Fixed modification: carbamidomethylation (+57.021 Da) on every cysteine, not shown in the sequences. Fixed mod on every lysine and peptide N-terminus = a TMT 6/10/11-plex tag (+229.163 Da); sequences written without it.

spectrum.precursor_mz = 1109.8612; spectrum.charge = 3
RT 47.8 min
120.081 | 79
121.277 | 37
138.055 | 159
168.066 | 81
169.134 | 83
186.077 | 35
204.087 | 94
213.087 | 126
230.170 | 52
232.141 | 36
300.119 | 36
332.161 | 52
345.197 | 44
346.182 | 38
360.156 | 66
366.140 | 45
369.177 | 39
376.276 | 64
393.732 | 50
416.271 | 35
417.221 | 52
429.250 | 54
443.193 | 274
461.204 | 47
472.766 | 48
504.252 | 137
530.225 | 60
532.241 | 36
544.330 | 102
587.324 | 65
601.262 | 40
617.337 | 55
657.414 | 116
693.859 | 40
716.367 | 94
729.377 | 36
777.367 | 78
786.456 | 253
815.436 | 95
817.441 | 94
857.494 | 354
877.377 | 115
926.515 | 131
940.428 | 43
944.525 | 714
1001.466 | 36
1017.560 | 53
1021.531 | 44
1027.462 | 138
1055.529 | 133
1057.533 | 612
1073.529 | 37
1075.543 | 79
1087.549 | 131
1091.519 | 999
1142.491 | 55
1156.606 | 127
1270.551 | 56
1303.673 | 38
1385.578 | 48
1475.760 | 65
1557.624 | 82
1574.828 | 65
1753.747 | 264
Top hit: SVQLEASPDFTAVPVGDDQDSYCLSANGR
How sure: near certain, 99%
Formula: C138[13C]4H220N37[15N]O52S
Precursor error: +1.6 ppm
Bonds covered: 22 of 28
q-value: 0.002
Peptide ends: one end was not made by the enzyme
Residues whose order the peaks leave open: S1-V2, P8-D9, T11-A12, P14-V15, G16-D17, G28-R29
Annotated peaks: {"Imm-F": 120.081, "internal PD": 213.087, "intact tag": 230.170, "y_2": 232.141, "internal SPD": 300.119, "y_3": 346.182, "internal PDF": 360.156, "internal PVGD": 369.177, "b_2": 416.271, "y_4": 417.221, "internal PDFT": 461.204, "y_5": 504.252, "internal PDFTA": 532.241, "b_3": 544.330, "y_6": 617.337, "b_4": 657.414, "y_7": 777.367, "b_5": 786.456, "b_6": 857.494, "y_16²⁺": 877.377, "b_7-H2O": 926.515, "y_8": 940.428, "b_7": 944.525, "y_9": 1027.462, "y_10": 1142.491, "b_9": 1156.606, "y_11": 1270.551, "b_10": 1303.673, "y_12": 1385.578, "b_12": 1475.760, "y_14": 1557.624, "b_13": 1574.828, "y_16": 1753.747}

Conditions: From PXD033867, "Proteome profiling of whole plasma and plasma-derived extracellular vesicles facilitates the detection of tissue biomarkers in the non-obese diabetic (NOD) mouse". The biological source of the sample is Mus musculus. Plasma from pre-diabetic NOD mice (a type 1 diabetes model) was profiled as whole depleted plasma and as plasma-derived extracellular vesicle fractions. The aim was to test whether parallel analysis increases proteome depth and helps find tissue-enriched proteins. Experimental condition: strain: NOD; fraction: HiRIEF fraction 01. Cleaved with trypsin. Recorded with HCD fragmentation (instrument: Q Exactive HF).